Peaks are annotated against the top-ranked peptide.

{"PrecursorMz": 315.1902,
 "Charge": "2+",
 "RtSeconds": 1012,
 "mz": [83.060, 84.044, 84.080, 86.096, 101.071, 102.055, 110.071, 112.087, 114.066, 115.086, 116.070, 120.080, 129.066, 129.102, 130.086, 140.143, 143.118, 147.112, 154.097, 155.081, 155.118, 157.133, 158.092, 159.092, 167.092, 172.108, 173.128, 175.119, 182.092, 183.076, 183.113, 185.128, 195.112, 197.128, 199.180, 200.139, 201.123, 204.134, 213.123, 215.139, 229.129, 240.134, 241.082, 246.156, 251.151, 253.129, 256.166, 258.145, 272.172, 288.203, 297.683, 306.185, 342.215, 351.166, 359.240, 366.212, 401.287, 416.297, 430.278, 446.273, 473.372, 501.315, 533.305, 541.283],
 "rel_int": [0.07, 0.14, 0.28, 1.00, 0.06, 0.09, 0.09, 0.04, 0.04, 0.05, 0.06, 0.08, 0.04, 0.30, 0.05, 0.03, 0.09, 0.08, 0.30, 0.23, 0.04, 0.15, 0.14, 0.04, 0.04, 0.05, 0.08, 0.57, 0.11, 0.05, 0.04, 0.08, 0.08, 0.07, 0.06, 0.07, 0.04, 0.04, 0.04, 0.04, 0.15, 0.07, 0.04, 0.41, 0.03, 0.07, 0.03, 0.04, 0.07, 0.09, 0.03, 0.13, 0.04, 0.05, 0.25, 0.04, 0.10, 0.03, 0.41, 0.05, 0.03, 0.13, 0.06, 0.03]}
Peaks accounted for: 175.119 [y1], 288.203 [y2], 359.240 [y3], 430.278 [y4], 501.315 [y5], 129.066 [b2], 158.092 [y1-NH3], 342.215 [y3-NH3], 182.092 [b3-H2O], 253.129 [b4-H2O], 101.071 [a2], 172.108 [a3], 306.185 [precursor-H2O^2], 157.133 [int AL-CO], 185.128 [int AL], 256.166 [int AAL], 86.096 [imm. L/I], 112.087 [imm. R-NH3]
Top candidate: AGAAALR
Estimated confidence: low
Close rivals: AAGAALR [very low]
Two adjacent residues could be the other way round.
Neutral mass: 628.366 Da

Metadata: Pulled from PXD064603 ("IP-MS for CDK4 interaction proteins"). Taxonomy: Homo sapiens. Recorded for this sample: strain: HEK-293T; material: cells; genotype: Flag empty vector; treatment: anti-Flag immunoprecipitation; time: 48 h after transfection; extract: Flag M2-agarose pull-down, SDS-PAGE. Protease for the digest: trypsin. Recorded with HCD fragmentation (instrument: Orbitrap Fusion Lumos).